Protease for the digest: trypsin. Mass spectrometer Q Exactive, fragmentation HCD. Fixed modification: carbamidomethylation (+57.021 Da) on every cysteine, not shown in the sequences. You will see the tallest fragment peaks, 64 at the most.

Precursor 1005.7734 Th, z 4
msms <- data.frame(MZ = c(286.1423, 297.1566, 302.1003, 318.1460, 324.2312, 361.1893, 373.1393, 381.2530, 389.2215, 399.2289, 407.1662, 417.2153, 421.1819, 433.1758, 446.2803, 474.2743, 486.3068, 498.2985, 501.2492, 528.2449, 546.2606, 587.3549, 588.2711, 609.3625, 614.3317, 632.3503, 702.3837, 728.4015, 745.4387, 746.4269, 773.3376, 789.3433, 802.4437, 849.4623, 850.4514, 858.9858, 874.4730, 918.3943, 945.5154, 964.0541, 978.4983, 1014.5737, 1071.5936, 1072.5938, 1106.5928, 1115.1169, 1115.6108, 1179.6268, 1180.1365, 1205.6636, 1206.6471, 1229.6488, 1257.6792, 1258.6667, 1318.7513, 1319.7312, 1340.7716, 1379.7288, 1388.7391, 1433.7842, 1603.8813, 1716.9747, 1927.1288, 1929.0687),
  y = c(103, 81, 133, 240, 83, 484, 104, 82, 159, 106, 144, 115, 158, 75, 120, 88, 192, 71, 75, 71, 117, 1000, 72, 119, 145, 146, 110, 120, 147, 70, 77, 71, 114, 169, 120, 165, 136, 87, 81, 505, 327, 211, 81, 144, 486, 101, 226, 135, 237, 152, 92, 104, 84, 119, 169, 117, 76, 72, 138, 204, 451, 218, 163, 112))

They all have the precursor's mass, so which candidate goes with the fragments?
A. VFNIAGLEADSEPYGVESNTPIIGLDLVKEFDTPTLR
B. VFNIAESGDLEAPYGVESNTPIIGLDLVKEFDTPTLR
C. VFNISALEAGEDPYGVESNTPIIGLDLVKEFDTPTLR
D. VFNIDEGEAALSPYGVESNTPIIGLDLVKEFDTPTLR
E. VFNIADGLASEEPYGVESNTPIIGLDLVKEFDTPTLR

C. Matched b and y ions stand at 22 for A, 22 for B, 26 for C, 22 for D and 22 for E.

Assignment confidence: almost certain, 99%
Ions assigned:
m/z 286.1423: int. GVE
m/z 302.1003: int. GED
m/z 318.1460: int. PYG
m/z 324.2312: int. PII
m/z 361.1893: b3
m/z 373.1393: int. AGED
m/z 381.2530: int. PIIG
m/z 399.2289: int. IGLD
m/z 417.2153: int. PYGV
m/z 433.1758: int. DPYG
m/z 446.2803: a4
m/z 474.2743: b4
m/z 486.3068: y4
m/z 546.2606: int. PYGVE
m/z 587.3549: y5
m/z 609.3625: int. PIIGLD
m/z 614.3317: b6-H2O
m/z 632.3503: b6
m/z 702.3837: y6
m/z 728.4015: b7-NH3
m/z 745.4387: b7
m/z 802.4437: y14(2+)
m/z 849.4623: y7
m/z 858.9858: y15(2+)
m/z 874.4730: b8
m/z 945.5154: b9
m/z 964.0541: y17(2+)
m/z 978.4983: y8
m/z 1014.5737: y18(2+)
m/z 1071.5936: y19(2+)
m/z 1106.5928: y9
m/z 1115.1169: y20(2+)
m/z 1115.6108: y20(2+) M+1
m/z 1179.6268: y21(2+)
m/z 1180.1365: y21(2+) M+1
m/z 1205.6636: y10
m/z 1257.6792: y23(2+)
m/z 1258.6667: y35(3+)
m/z 1318.7513: y11
m/z 1433.7842: y12
m/z 1603.8813: y14
m/z 1716.9747: y15